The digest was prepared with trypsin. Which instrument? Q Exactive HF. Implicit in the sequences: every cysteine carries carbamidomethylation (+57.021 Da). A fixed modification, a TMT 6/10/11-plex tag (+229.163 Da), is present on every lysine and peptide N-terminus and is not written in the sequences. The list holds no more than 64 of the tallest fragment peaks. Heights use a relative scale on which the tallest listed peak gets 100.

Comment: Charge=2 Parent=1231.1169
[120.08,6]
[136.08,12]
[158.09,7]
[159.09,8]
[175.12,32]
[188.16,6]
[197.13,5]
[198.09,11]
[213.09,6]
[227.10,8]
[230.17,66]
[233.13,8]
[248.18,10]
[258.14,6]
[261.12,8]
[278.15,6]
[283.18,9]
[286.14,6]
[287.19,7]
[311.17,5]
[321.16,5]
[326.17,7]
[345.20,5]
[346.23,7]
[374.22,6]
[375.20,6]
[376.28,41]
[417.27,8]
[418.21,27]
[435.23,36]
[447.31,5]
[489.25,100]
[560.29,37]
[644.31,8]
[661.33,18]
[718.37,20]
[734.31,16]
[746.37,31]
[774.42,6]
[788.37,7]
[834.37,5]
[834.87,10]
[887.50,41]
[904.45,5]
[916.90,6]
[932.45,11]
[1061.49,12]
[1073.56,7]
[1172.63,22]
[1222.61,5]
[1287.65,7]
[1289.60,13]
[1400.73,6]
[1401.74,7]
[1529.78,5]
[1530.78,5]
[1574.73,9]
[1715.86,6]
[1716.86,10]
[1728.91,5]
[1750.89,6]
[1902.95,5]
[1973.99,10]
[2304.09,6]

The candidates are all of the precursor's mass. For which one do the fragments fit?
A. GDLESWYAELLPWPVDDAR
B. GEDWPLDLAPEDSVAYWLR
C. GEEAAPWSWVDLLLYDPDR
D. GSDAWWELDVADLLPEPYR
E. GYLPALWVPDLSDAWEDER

The answer is D. How many b and y ions does each candidate match? 2 for A, 2 for B, 4 for C, 20 for D and 3 for E.

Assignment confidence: high
Labelled peaks: 489.25 (b3) | 230.17 (tag ion) | 887.50 (y7) | 560.29 (b4) | 435.23 (y3) | 175.12 (y1) | 746.37 (b5) | 418.21 (y3-NH3) | 1172.63 (y10) | 718.37 (a5) | 661.33 (y5) | 1289.60 (b9) | 1061.49 (b7) | 136.08 (immonium Y) | 932.45 (b6) | 1716.86 (y14 M+1) | 1574.73 (b12) | 159.09 (immonium W) | 233.13 (internal PY-CO) | 261.12 (internal PY) | 644.31 (y5-NH3) | 227.10 (internal PE) | 287.19 (b1) | 158.09 (y1-NH3) | 1073.56 (y9) | 1401.74 (y12 M+1) | 346.23 (a2) | 1287.65 (y11) | 286.14 (internal DVA) | 774.42 (y6) | 374.22 (b2) | 1400.73 (y12) | 1715.86 (y14) | 904.45 (a6) | 1530.78 (y13 M+1) | 1222.61 (p-NH3++) | 1529.78 (y13) | 321.16 (y2-NH3)